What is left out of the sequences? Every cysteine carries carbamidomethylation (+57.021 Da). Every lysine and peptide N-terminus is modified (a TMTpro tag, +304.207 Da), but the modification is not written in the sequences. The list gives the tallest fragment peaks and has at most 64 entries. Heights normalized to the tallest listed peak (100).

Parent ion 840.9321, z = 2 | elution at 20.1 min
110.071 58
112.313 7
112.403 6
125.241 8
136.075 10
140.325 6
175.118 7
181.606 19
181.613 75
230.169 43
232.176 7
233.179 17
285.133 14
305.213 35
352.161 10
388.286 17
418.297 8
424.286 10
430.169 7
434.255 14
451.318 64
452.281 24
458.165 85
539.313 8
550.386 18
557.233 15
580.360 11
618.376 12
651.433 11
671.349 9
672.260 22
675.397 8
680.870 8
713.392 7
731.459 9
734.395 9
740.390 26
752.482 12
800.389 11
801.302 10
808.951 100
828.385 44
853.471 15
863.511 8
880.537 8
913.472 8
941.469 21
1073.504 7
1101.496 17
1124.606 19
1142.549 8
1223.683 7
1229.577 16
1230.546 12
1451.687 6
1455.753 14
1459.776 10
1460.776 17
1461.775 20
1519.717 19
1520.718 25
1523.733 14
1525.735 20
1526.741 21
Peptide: FSCEICEK
Confidence: very strong
Calculated mass: 1679.8508 Da
Error: -0.7 ppm
Bond coverage: 6 of 7
Peak identities: 451.318 (y_1); 580.360 (y_2); 740.390 (y_3); 853.471 (y_4); 1142.549 (y_6); 1229.577 (y_7); 452.281 (b_1); 539.313 (b_2); 828.385 (b_4); 941.469 (b_5); 1101.496 (b_6); 1230.546 (b_7); 424.286 (a_1); 671.349 (a_3); 800.389 (a_4); 913.472 (a_5); 1073.504 (a_6); 305.213 (tag ion)

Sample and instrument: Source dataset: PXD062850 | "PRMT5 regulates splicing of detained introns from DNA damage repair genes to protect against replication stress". Sampled organism(s): Homo sapiens. The sample: material: Merkel cell carcinoma cells. The digesting enzyme was trypsin. The instrument was Orbitrap Eclipse, and the fragmentation method was HCD.